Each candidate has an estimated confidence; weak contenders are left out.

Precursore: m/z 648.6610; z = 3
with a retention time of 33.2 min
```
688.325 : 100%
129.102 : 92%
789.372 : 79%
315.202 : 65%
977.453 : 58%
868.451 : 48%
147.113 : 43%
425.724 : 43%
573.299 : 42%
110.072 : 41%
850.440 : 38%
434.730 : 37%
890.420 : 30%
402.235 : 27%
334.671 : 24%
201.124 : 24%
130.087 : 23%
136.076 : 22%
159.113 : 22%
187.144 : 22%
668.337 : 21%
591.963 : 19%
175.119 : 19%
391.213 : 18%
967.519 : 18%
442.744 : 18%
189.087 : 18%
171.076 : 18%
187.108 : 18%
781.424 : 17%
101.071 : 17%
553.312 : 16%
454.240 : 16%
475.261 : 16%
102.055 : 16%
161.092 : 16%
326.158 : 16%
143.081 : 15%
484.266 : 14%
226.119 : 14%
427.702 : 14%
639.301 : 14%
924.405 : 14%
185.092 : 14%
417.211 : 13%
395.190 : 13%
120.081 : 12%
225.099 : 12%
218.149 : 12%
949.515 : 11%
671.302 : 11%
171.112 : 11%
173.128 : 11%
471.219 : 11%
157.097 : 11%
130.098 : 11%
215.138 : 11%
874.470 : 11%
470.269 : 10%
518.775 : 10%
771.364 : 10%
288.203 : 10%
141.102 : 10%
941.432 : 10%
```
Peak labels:
y1+ 147.113
y2+ 218.149
y3+ 315.202
y4+ 402.235
y6+ 573.299
y7+ 688.325
y8+ 789.372
y8++ 395.190
y9+ 890.420
y10+ 977.453
b4+ 454.240
b5+ 553.312
b6+ 668.337
b6++ 334.671
b7+ 781.424
b7++ 391.213
b8+ 868.451
b8++ 434.730
b9+ 967.519
b9++ 484.266
y1-H2O+ 129.102
y1-NH3+ 130.087
y2-NH3+ 201.124
y7-NH3+ 671.302
y8-H2O+ 771.364
b6-NH3++ 326.158
b8-H2O+ 850.440
b8-H2O++ 425.724
b9-H2O+ 949.515
b9-H2O++ 475.261
b10-H2O++ 518.775
int. SP-CO 157.097
int. SV-CO 159.113
int. TS-CO 161.092
int. TS-H2O 171.076
int. SP 185.092
int. SV 187.108
int. TS 189.087
int. SH 225.099
immonium H 110.072
Best hit: KTSHVDLSVSTTN[Deamidated]GNSPAK (prob. 98%)
Modifications: deamidation on N13
Mass error: +0.8 ppm
Matched intensity: 78%
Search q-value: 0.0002
From protein: Zinc finger protein indra (indra, Q8IRH5)
Location: 585-603
Measured neutral mass: 1942.961 Da

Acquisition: The sample was sourced from Drosophila melanogaster. The proteins were cleaved with trypsin. MS/MS on Q Exactive, fragmentation by HCD.